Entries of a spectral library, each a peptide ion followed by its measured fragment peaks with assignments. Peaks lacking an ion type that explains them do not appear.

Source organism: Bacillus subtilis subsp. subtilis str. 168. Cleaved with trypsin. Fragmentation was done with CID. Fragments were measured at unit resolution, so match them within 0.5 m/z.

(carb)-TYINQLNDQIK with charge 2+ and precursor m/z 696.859
290.1 234 b2-H2O
308.2 60 b2
388.4 68 y3
393.3 104 a3
421.3 296 b3
503.4 203 y4
543.4 117 y9++
617.4 455 y5
624.9 786 y10++
646.3 56 b5-NH3
663.3 183 b5
688.1 362 precursor-H2O++
730.5 358 y6
776.6 362 b6
858.7 233 y7
972.6 999 y8
1068.6 72 y9-NH3
1085.8 120 y9
1133.7 110 b9
1229.8 63 b10-NH3
1246.7 382 b10
Estimated confidence: 85%

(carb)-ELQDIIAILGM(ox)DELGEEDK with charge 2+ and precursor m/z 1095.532
503.3 125 y4-NH3
529.3 217 b4
577.3 94 y5
642.4 158 b5
755.4 213 b6
756.4 103 b6 13C
826.4 454 b7
827.4 240 b7 13C
939.7 562 b8
940.6 268 b8 13C
1052.6 485 b9
1053.5 143 b9 13C
1081.5 360 y9
1138.5 999 y10
1139.6 469 y10 13C
1251.7 790 y11
1252.7 430 y11 13C
1364.9 103 y12
1365.8 109 y12 13C
1435.9 226 y13
1436.8 151 y13 13C
1500.7 125 b13
1501.8 90 b13 13C
1549.0 96 y14
Estimated confidence: 90%